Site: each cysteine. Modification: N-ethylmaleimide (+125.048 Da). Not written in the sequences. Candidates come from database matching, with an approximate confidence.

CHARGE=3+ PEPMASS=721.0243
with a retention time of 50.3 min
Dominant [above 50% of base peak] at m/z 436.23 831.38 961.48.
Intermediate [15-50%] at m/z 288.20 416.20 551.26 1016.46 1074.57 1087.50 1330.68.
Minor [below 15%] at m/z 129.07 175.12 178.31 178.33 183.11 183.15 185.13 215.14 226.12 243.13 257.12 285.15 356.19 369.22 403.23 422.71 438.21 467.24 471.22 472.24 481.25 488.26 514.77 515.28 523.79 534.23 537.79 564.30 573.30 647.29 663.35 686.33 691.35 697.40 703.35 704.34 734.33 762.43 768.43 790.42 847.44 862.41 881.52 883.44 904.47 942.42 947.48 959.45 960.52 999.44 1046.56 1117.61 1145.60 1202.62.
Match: SRFGGSVVGGGLAGQPSEDDLR, very strong
Modifications: none
Formula: C90H145N29O33
Theoretical neutral mass: 2160.0560 Da
Precursor error: -2.3 ppm
Cleavages seen: 14 of 21
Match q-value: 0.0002
Measured neutral mass: 2160.051 Da
Order not fixed by the main ion series: S1-V7, E18-D19
Ion assignments:
y7	831.38
b11	961.48
y9	1016.46
y10	1087.50
y7++	416.20
b12	1074.57
b15	1330.68
y2	288.20
b8	790.42
b7	691.35
y8	959.45
b14	1202.62
b11++	481.25
y6	734.33
b13	1145.60
y1	175.12
y9-NH3	999.44
y14++	686.33
b9	847.44
b12++	537.79
b10	904.47
a13	1117.61
b13++	573.30
int. QP	226.12
int. AG	129.07
y8-NH3	942.42
a7	663.35
y8-H2O++	471.22
y5	647.29
b11-H2O++	472.24
b13-H2O++	564.30
int. GGGL	285.15
y3	403.23
int. AGQ	257.12
a8	762.43
int. LA	185.13

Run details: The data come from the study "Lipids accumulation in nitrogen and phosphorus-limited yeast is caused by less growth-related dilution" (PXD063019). The study covers Yarrowia lipolytica and Rhodotorula toruloides. Protease used: trypsin. These are HCD spectra.